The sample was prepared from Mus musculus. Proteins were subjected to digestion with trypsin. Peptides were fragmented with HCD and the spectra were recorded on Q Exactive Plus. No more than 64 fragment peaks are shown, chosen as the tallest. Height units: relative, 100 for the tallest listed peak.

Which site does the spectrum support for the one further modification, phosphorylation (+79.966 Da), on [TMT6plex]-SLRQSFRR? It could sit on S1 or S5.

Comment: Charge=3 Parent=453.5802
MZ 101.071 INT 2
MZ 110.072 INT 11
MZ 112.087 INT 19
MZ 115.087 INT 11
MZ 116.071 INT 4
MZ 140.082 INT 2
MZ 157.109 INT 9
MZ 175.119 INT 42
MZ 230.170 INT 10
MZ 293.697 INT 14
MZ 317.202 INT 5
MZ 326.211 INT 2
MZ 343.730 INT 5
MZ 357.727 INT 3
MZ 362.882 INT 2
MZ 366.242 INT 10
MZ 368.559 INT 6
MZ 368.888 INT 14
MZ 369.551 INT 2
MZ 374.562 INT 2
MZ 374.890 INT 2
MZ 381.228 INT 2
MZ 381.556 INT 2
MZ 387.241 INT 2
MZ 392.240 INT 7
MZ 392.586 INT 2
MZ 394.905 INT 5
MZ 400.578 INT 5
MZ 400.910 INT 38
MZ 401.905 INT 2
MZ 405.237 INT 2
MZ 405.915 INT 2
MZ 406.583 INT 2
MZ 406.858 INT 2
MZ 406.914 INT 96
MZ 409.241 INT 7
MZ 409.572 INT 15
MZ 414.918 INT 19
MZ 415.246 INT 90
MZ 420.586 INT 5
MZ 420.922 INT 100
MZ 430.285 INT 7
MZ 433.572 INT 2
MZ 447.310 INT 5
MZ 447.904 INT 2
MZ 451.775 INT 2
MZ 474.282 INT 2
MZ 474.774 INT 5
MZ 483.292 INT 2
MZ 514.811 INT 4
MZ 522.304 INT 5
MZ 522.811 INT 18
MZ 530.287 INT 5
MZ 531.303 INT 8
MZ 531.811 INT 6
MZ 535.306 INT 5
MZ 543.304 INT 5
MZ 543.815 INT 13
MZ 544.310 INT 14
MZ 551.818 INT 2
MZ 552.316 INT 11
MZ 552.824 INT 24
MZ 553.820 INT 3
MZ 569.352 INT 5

The modification must be on S5, not on S1, to fit b3(2+) at 293.697, b1 at 317.202 and b2 at 430.285. The modified site is S5, giving [TMT6plex]-SLRQS[Phospho]FRR.

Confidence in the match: 99%
Assigned peaks: 175.119 (y1), 317.202 (b1), 430.285 (b2), 293.697 (b3(2+)), 357.727 (b4(2+)), 157.109 (y1-18), 392.240 (b5-98(2+)), 420.922 (parent-98(3+)), 447.904 (parent-17(3+)), 101.071 (Imm-Q), 112.087 (Imm-R-17), 230.170 (whole tag)